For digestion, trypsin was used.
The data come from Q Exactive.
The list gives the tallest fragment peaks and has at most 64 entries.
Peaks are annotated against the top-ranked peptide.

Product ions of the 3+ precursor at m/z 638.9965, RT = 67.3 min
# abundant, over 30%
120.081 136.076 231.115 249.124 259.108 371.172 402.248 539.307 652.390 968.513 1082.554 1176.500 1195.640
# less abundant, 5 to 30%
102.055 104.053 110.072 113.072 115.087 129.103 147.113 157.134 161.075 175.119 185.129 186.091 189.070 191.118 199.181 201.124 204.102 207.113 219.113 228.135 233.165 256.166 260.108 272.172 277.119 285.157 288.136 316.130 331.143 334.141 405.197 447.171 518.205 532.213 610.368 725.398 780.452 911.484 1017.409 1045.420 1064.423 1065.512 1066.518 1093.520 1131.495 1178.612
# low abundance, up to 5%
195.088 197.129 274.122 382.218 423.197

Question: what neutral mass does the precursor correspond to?
1913.968 Da, i.e. (m/z − 1.00728) × 3.

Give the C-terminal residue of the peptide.
R (arginine).

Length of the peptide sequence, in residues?
The peptide is 18 residues long.

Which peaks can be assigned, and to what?
175.12 y1 +R
402.25 y4 +GGL
539.31 y5 +H
652.39 y6 +L
780.45 y7 +Q
911.48 y8 +M
968.51 y9 +G
1082.55 y10 +N
1195.64 y11 +I
277.12 b2 +EF
334.14 b3 +G
382.22 y7-NH3^2
1178.61 y11-NH3
259.11 b2-H2O
316.13 b3-H2O
447.17 b4-H2O
518.21 b5-H2O
102.06 a1
249.12 a2
157.13 int. AI-CO
161.08 int. GM-CO
185.13 int. AI
189.07 int. GM
195.09 int. HG
228.14 int. IN
256.17 int. AAI
260.11 int. MQ
274.12 int. MAA
285.16 int. ING
331.14 int. GMAA
104.05 Imm-M
110.07 Imm-H
120.08 Imm-F

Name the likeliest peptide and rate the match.
* EFGMAAIINGMQLHGGLR, probability 99%

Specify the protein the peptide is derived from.
Transketolase (tkt, A0A0B7GWP7, Treponema phagedenis), residues 412 to 429.

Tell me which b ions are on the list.
b2 and b3.

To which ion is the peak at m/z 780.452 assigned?
m/z 780.452 is y7: the last 7 residues (QLHGGLR), charge 1+.